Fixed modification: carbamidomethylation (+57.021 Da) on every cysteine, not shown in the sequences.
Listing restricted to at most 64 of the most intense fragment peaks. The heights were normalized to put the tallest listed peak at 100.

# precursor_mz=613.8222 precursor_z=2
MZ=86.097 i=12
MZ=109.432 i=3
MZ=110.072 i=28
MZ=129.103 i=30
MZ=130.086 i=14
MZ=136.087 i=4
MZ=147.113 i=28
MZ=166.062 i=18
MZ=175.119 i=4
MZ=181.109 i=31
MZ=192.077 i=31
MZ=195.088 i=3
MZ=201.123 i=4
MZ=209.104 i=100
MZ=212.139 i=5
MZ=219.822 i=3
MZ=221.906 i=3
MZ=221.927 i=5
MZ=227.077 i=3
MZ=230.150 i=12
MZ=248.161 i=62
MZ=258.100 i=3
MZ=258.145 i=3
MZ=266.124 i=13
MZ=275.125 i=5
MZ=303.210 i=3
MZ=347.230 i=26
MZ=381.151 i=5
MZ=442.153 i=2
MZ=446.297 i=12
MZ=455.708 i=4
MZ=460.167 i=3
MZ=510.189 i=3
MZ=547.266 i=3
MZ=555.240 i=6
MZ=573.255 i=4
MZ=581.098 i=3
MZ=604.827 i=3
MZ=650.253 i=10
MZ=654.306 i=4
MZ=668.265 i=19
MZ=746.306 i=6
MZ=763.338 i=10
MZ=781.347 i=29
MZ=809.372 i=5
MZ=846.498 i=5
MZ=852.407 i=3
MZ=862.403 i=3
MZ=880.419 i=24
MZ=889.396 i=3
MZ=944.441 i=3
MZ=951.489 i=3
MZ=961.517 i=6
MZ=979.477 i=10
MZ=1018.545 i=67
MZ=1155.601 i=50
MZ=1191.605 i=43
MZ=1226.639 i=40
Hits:
1. AHGDEGTIVVTK 99%
Monoisotopic mass: 1225.6303 Da
Matched intensity: 78%
Bonds covered: 10 of 11
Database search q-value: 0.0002
Source protein: Mannose-1-phosphate guanyltransferase (SMACR_07928, A0A8S8ZBS7)
Location: 126-137
Taxon: Sordaria macrospora
Measured neutral mass: 1225.630 Da
Fragment ions:
86.097 → L/I immonium
110.072 → H immonium
129.103 → y1-H2O
130.086 → y1-NH3
147.113 → y1
181.109 → a2
195.088 → internal HG
201.123 → internal VT
209.104 → b2
230.150 → y2-H2O
248.161 → y2
266.124 → b3
347.230 → y3
381.151 → b4
446.297 → y4
510.189 → b5
604.827 → precursor-H2O^2
650.253 → b7-H2O
668.265 → b7
763.338 → b8-H2O
781.347 → b8
846.498 → y8
862.403 → b9-H2O
880.419 → b9
951.489 → a10
961.517 → y9
979.477 → b10
1018.545 → y10
1155.601 → y11
1226.639 → precursor

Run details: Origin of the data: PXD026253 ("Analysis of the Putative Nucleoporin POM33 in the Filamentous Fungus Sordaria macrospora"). The sample was obtained from Sordaria macrospora. Protease for the digest: trypsin. The measurements were made on Q Exactive HF. The software merged each recognised isotope cluster into one peak at charge 1.